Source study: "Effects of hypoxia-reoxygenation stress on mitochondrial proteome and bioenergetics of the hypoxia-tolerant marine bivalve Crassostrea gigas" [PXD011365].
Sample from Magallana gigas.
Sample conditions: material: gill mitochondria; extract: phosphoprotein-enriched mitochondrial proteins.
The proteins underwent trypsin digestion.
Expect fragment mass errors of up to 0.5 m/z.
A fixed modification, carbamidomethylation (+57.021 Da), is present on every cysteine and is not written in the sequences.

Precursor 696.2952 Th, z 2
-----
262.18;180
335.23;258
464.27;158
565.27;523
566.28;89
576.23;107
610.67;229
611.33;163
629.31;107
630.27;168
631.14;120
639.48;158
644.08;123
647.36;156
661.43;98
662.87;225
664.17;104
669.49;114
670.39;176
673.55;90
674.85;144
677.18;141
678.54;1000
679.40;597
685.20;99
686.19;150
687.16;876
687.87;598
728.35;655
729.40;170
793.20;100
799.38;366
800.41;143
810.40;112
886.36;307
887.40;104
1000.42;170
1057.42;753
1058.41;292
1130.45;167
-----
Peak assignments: 262.18 y2+, 335.23 b3+, 464.27 y4+, 565.27 y5+, 566.28 y5+ 13C, 576.23 b6-NH3+, 639.48 y12++, 664.17 b7+, 687.16 precursor-H2O++, 728.35 y6+, 729.40 y6+ 13C, 799.38 y7+, 800.41 y7+ 13C, 810.40 b8-NH3+, 886.36 y8+, 887.40 y8+ 13C, 1000.42 y9+, 1057.42 y10+, 1058.41 y10+ 13C, 1130.45 b11+
Putative peptide: NGYGNSAYTSDSR (0.99)
Elemental formula: C56H82N18O24 | Calculated monoisotopic mass: 1390.5749 Da | Explained intensity: 55% | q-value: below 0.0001 | Taxon: Magallana gigas | Neutral mass: 1390.576 Da | Residues the ladder does not order: G2-Y3, S10-D11, S12-R13